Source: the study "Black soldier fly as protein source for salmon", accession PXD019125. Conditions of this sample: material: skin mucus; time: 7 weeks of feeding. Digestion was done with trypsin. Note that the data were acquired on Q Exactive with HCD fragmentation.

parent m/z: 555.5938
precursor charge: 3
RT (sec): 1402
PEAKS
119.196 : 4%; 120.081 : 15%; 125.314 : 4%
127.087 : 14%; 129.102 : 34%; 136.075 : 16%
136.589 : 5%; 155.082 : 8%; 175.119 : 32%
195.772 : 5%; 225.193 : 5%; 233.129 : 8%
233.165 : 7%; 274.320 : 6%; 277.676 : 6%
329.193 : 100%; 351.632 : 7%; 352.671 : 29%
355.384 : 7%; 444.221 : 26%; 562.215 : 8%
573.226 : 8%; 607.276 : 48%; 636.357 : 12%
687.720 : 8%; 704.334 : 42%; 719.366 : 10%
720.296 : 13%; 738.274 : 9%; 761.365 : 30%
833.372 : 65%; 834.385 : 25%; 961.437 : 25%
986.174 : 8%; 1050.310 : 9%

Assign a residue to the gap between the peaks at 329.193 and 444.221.
It works out to 115.028, which fits aspartate (D) (residue mass 115.027).

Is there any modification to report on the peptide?
No.

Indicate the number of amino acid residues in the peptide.
It has 15 residues.

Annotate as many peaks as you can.
m/z 329.193: y3
m/z 833.372: b7
m/z 607.276: y5
m/z 704.334: y6
m/z 175.119: y1
m/z 352.671: y6²⁺
m/z 444.221: y4
m/z 961.437: b9
m/z 136.075: imm. Y
m/z 120.081: imm. F
m/z 127.087: internal GP-CO
m/z 155.082: internal GP
m/z 233.165: a2
m/z 136.589: y2²⁺

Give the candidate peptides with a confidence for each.
- IFRDGEDAGPYDGPR [very strong]